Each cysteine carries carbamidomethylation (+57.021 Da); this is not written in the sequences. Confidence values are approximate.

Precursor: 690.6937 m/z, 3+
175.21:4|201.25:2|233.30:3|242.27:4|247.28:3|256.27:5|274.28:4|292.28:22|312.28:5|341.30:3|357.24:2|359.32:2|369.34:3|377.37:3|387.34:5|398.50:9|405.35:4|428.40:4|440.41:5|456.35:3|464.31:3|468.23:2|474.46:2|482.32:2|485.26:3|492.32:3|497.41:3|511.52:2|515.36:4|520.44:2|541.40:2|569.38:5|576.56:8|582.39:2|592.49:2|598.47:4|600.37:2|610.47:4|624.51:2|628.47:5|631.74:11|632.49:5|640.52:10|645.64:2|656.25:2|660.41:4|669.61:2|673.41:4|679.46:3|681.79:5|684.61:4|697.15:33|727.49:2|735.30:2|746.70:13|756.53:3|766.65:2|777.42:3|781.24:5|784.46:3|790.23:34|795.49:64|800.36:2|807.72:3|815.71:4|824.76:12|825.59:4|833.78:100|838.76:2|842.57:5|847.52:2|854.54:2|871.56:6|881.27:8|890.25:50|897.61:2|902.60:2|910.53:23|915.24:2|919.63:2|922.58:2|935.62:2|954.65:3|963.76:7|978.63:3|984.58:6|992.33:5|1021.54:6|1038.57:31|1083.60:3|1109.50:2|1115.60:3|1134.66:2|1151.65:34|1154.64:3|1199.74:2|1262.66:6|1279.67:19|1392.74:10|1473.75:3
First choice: SGFLSSVLQLQDPEEKHR
Confidence in the match: very high
Not ruled out: nothing close
Chemical formula: C90H144N26O30 | Monoisotopic mass: 2069.0542 Da | Precursor error: +2.5 ppm | Cleavages seen: 15 of 17 | Neutral mass: 2069.059 Da | Residues the ladder does not order: S1-G2, P13-E14
Peak annotations: 175.21 y1, 292.28 b3, 312.28 y2, 398.50 y6(2+), 405.35 b4, 440.41 y3, 492.32 b5, 569.38 y4, 576.56 y9(2+), 631.74 y10-18(2+) or y10-17(2+), 640.52 y10(2+), 660.41 b7-18, 697.15 y11(2+), 746.70 y12(2+), 777.42 y6-18, 790.23 y13(2+), 795.49 y6, 824.76 y14-18(2+), 833.78 y14(2+), 890.25 y15(2+), 910.53 y7, 919.63 b9, 963.76 y16(2+), 1021.54 y8-17, 1038.57 y8, 1151.65 y9, 1279.67 y10, 1392.74 y11

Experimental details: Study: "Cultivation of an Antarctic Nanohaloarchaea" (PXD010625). Experimental condition: run type: fraction series; organism: Candidatus Nanohaloarchaeum antarcticus with Halorubrum lacusprofundi (enrichment co-culture); material: cells (whole cell protein extract); extract: SDS-PAGE gel slice, in-gel trypsin digest; fraction: gel slice below 52 kDa. Protease: trypsin. Data were collected on Orbitrap Fusion Lumos. Low-resolution MS/MS; allow 0.5 m/z on fragment masses.